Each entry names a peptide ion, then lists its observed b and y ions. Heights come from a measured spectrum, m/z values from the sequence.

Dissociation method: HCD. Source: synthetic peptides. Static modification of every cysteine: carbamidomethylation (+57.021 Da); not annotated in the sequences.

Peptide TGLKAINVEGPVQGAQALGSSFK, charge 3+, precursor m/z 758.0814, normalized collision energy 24
147.113 [82] y1
159.076 [35] b2
272.160 [51] b3
294.181 [57] y2
349.713 [51] b7++
381.213 [76] y3
399.248 [60] b8++
463.769 [61] b9++
468.245 [85] y4
471.293 [55] b5
492.280 [150] b10++
525.267 [270] y5
540.806 [139] b11++
547.285 [144] y11++
584.377 [196] b6
590.340 [113] b12++
638.351 [253] y6
645.346 [527] y13++
654.370 [97] b13++
673.857 [550] y14++
682.880 [135] b14++
698.420 [198] b7
709.388 [304] y7
738.378 [123] y15++
797.488 [278] b8
817.947 [129] b17++
837.446 [292] y8
908.484 [193] y9
926.531 [380] b9
965.505 [999] y10
983.552 [585] b10
1093.564 [469] y11
1179.673 [167] b12
1192.632 [65] y12
1289.685 [59] y13
1346.706 [94] y14

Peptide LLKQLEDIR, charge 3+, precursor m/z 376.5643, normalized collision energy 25
144.605 [1] y2++
175.119 [96] y1
178.139 [1] b3++
202.119 [5] y3++
227.175 [74] b2
242.168 [6] b4++
266.640 [3] y4++
288.203 [999] y2
298.710 [5] b5++
323.182 [11] y5++
355.270 [17] b3
363.231 [8] b6++
387.211 [11] y6++
403.230 [279] y3
420.745 [5] b7++
451.259 [582] y7++
483.329 [102] b4
507.801 [424] y8++
532.273 [164] y4
596.413 [21] b5
645.357 [157] y5
725.456 [1] b6
773.415 [271] y6
840.483 [3] b7
901.510 [6] y7

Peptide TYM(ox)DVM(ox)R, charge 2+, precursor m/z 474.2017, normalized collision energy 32
175.119 [182] y1
265.118 [233] b2
322.154 [124] y2
342.146 [69] y5++
412.154 [26] b3
421.223 [194] y3
423.678 [265] y6++
527.181 [17] b4
536.250 [511] y4
683.285 [999] y5
846.348 [85] y6

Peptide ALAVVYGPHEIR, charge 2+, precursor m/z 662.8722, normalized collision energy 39
175.119 [185] y1
185.128 [848] b2
256.166 [999] b3
288.203 [290] y2
354.693 [98] y6++
355.234 [239] b4
417.246 [73] y3
436.225 [135] y7++
454.302 [25] b5
485.759 [42] y8++
554.305 [47] y4
570.812 [9] y10++
651.357 [250] y5
708.379 [670] y6
871.442 [959] y7
970.510 [692] y8
1069.579 [222] y9
1140.616 [236] y10

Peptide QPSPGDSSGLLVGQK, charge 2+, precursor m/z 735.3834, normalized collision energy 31
147.113 [251] y1
226.119 [114] b2
275.171 [93] y2
313.151 [112] b3
332.193 [989] y3
431.261 [474] y4
544.345 [282] y5
579.312 [999] y12++
622.828 [234] y13++
657.429 [62] y6
671.354 [18] y14++
714.451 [279] y7
801.483 [323] y8
888.515 [600] y9
926.421 [13] b10
1003.542 [248] y10
1039.505 [12] b11
1060.563 [380] y11
1157.616 [385] y12
1244.648 [279] y13

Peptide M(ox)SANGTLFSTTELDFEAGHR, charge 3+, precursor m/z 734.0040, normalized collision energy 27
235.075 [999] b2
306.112 [463] b3
440.236 [290] y4
569.279 [367] y5
681.818 [662] y12++
716.347 [436] y6
755.352 [901] y13++
831.374 [839] y7
890.929 [365] y16++
944.458 [550] y8
947.950 [380] y17++
983.469 [395] y18++
1073.501 [602] y9
1174.549 [386] y10

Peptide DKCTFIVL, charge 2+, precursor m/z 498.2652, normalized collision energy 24
132.102 [447] y1
231.170 [517] y2
244.129 [15] b2
326.642 [25] b5++
344.254 [17] y3
383.184 [150] b6++
404.160 [15] b3
432.718 [108] b7++
491.323 [14] y4
505.208 [39] b4
652.276 [243] b5
765.360 [999] b6
864.428 [518] b7

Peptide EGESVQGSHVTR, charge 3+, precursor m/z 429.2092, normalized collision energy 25
175.119 [48] y1
187.071 [91] b2
256.651 [148] y4++
276.167 [131] y2
300.167 [78] y5++
316.114 [16] b3
328.677 [906] y6++
375.235 [135] y3
392.707 [999] y7++
442.241 [656] y8++
485.757 [973] y9++
512.294 [94] y4
550.278 [120] y10++
578.789 [162] y11++
599.326 [67] y5
656.347 [392] y6
784.406 [229] y7
970.506 [9] y9